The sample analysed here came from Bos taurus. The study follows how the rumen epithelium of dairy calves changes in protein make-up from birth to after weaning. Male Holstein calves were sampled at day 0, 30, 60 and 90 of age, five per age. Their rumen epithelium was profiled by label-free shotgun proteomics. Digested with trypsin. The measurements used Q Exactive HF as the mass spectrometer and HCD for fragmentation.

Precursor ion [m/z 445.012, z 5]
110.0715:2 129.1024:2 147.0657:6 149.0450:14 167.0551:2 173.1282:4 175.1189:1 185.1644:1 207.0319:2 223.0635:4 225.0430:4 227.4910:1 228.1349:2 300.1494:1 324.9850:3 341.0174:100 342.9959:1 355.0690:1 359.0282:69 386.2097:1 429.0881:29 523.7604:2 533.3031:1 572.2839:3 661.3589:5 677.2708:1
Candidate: SLC(cam)EQVSHHPPAAAHHAESR
Confidence: about even, 60%
Runners-up: nothing close
Labelled peaks: {"a2": 173.13, "y11^2": 572.28, "Imm-H": 110.07, "y10^2": 523.76, "y1": 175.12, "y5^2": 300.15}